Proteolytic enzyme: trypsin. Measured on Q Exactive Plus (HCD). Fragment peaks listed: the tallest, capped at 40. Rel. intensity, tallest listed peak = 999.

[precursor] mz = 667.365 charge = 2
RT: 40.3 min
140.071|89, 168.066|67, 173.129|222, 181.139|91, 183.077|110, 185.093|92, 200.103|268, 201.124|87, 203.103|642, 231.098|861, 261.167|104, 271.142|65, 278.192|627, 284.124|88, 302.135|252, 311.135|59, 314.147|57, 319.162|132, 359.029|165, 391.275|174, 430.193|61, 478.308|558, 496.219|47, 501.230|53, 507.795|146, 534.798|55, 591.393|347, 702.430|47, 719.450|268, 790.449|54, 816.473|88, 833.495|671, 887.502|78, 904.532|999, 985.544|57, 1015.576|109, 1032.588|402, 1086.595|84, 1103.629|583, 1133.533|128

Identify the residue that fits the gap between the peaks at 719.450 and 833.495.
The gap equals 114.045 and corresponds to asparagine (N), which has a residue mass of 114.043.

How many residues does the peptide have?
Residue count: 12.

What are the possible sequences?
TEAQANQISLPR[+6.0201] (very strong, 99%)

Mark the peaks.
181.139 -> y(1) +R[+6.0201], 278.192 -> y(2) +P, 391.275 -> y(3) +L, 478.308 -> y(4) +S, 591.393 -> y(5) +I, 719.450 -> y(6) +Q, 833.495 -> y(7) +N, 904.532 -> y(8) +A, 1032.588 -> y(9) +Q, 1103.629 -> y(10) +A, 231.098 -> b(2) +TE, 302.135 -> b(3) +A, 430.193 -> b(4) +Q, 501.230 -> b(5) +A, 261.167 -> y(2)-NH3, 702.430 -> y(6)-NH3, 816.473 -> y(7)-NH3, 887.502 -> y(8)-NH3, 507.795 -> y(9)-H2O++, 1086.595 -> y(10)-NH3, 284.124 -> b(3)-H2O, 203.103 -> a(2), 173.129 -> int(IS-CO), 200.103 -> int(AQ), 201.124 -> int(IS), 271.142 -> int(AQA), 314.147 -> int(QAN)

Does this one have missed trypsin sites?
None were missed.

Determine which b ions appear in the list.
b2, b3, b4 and b5.

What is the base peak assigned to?
It is y(8) at m/z 904.532: the last 8 residues (ANQISLPR), charge 1+.